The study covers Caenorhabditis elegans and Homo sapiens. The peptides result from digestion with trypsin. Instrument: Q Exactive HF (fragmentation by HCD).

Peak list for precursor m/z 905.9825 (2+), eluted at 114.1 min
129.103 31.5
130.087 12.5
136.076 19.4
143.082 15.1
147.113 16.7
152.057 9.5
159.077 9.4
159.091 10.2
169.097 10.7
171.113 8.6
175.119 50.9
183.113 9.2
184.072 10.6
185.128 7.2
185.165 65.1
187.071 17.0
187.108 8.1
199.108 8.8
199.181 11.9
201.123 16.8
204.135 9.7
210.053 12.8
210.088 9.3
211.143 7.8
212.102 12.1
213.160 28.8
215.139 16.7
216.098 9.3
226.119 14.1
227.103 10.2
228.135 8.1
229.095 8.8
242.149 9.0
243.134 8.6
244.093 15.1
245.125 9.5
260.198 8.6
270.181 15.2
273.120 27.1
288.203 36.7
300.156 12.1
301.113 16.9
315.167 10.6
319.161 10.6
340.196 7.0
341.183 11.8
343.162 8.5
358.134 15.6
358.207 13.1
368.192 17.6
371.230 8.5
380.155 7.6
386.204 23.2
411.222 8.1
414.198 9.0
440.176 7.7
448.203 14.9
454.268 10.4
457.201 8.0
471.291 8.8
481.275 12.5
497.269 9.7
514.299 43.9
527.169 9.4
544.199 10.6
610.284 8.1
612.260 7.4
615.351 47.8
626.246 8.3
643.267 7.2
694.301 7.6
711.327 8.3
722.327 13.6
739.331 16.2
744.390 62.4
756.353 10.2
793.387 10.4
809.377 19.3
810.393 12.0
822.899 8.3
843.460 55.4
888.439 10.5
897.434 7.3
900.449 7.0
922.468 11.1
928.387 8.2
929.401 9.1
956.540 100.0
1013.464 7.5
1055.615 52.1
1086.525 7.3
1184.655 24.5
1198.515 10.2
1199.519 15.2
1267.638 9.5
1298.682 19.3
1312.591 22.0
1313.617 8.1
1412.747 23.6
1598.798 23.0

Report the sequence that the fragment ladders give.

At charge 2+, a precursor m/z of 905.9825 gives a neutral mass of 1809.950 Da.

The y-ion series, read from the C-terminus, with a start of 19.018 (water plus a proton):
y1 175.119: +156.101 = R
y2 288.203: +113.084 = L/I
y4 514.299: +226.096 = a gap consistent with E + P
y5 615.351: +101.052 = T
y6 744.390: +129.039 = E
y7 843.460: +99.070 = V
y8 956.540: +113.080 = L/I
y9 1055.615: +99.075 = V
y10 1184.655: +129.040 = E
y11 1298.682: +114.027 = N
y? 1598.798: +300.116 = a gap consistent with H + Y, or N + W
Gap between the last y ion and the whole peptide (MH+): 212.16 = a gap consistent with L/I + V

In the b series, reading runs from the N-terminus and begins at a proton (1.007):
b2 213.160: +212.153 = a gap consistent with L/I + V
b3 270.181: +57.021 = G
b? 756.353: +486.172 = an unresolved gap

b 270.181 plus y 1298.682 differs from the neutral mass plus two protons by 243.10 = a gap consistent with D + K, or D + Q, or E + N, or G + W

These steps get as far as [212.153]G[243.10]NEVLVET[226.096]LR, leaving the gaps open. L = Leu or Ile.

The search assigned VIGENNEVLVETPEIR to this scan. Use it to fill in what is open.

212.153: VI, 212.152 by calculation
243.10: EN, 243.086 by calculation
226.096: PE, 226.095 by calculation
The peptide's calculated mass is 1809.947 Da.

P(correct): 0.99
Matched peaks:
  175.119 y1
  288.203 y2
  514.299 y4
  615.351 y5
  744.390 y6
  843.460 y7
  956.540 y8
  1055.615 y9
  1184.655 y10
  1298.682 y11
  1412.747 y12
  1598.798 y14
  213.160 b2
  270.181 b3
  756.353 b7
  497.269 y4-NH3
  610.284 b6-NH3
  739.331 b7-NH3
  185.165 a2
  159.077 int. GE-CO
  171.113 int. IG
  187.071 int. GE
  199.108 int. TP
  215.139 int. EI-CO
  216.098 int. EN-CO
  227.103 int. PE
  229.095 int. NN
  243.134 int. EI
  244.093 int. EN
  300.156 int. IGE
  301.113 int. GEN
  343.162 int. NEV
  358.134 int. ENN
  414.198 int. IGEN
  457.201 int. NNEV